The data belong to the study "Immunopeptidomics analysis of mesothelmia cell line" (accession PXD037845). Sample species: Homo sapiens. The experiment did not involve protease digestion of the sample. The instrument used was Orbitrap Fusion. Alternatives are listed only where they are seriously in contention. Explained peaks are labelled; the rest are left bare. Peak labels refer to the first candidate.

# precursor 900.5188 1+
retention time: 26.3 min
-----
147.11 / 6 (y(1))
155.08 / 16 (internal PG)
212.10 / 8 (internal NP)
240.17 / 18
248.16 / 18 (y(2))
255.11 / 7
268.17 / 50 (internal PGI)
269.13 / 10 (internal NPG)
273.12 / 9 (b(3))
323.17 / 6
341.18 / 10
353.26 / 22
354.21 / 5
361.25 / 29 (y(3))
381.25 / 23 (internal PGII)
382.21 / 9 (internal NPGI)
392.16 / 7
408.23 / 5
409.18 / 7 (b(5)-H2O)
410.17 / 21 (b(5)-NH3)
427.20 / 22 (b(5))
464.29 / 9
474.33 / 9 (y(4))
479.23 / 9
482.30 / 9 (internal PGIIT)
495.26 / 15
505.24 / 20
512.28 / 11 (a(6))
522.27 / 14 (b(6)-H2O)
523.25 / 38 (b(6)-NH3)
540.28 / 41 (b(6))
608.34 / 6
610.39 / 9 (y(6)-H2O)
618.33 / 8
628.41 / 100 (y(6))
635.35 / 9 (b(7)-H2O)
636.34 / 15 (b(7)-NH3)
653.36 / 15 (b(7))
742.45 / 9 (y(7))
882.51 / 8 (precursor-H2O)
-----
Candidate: GTNPGIITK (confident, 99%)
PTMs: none; Calculated mass: 899.5076 Da; Intensity explained: 78%; Source protein: Palmitoyltransferase ZDHHC4 (ZDHHC4, Q9NPG8); Organism: Homo sapiens; Order taken from the database: G1-T2, P4-G5